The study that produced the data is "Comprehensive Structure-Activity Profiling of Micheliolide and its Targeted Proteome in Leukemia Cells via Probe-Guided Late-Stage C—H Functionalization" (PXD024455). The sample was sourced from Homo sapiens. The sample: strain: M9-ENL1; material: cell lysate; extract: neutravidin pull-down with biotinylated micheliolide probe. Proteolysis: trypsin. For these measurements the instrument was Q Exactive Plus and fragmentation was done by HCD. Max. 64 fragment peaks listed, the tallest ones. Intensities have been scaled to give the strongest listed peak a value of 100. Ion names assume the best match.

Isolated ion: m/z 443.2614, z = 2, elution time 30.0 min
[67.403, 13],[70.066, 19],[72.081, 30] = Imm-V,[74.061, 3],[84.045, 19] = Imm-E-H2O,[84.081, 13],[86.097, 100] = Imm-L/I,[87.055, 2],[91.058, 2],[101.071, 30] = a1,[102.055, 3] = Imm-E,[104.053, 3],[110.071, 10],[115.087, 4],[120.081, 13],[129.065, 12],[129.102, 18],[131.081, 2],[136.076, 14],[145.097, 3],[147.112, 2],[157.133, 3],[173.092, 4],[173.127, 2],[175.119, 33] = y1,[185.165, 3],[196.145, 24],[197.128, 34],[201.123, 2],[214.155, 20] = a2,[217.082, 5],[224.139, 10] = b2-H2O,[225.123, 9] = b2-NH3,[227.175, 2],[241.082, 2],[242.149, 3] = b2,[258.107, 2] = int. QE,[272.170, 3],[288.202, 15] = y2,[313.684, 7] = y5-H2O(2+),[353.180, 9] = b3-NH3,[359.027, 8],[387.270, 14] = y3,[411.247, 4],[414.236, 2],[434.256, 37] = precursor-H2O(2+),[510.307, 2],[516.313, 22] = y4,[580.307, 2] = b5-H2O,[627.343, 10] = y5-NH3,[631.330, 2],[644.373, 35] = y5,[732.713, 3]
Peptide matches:
#1 QIQEVIR - 99%
Modifications: none | Molecular formula: C38H68N12O12 | Calculated mass: 884.5080 Da | Explained intensity: 63% | Bond coverage: 5 of 6 | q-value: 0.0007 | Organism: Homo sapiens | Measured neutral mass: 884.508 Da | Stretches of unproven order: Q1-I2